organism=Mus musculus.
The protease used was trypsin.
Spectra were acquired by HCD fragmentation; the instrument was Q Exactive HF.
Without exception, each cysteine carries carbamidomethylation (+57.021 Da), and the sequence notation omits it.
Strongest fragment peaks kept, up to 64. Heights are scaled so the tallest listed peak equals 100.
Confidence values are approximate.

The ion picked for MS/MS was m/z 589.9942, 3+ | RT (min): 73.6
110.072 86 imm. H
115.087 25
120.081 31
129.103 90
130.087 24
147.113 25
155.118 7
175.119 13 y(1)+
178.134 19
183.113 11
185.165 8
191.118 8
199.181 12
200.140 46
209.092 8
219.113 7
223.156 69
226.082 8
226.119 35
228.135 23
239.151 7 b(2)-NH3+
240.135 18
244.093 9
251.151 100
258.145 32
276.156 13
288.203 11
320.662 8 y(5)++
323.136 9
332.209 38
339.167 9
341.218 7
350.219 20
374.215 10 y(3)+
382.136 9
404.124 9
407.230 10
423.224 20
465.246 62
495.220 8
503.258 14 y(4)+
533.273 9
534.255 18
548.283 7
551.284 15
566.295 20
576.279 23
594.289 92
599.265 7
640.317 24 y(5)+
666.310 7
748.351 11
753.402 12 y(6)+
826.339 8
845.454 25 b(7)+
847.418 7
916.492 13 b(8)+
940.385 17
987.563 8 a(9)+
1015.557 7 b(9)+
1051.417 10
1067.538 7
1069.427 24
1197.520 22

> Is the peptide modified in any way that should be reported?
No, none to report.

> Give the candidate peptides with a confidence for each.
1. VRLPYTDAVLHEAQR - 90%

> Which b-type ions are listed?
b7, b8 and b9.

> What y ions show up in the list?
y1, y3, y4, y5 and y6.

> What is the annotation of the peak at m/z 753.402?
That peak, m/z 753.402, is y(6)+: the last 6 residues (LHEAQR), charge 1+.

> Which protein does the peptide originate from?
Cytochrome P450 2S1 (Cyp2s1, Q9DBX6), residues 349 to 363.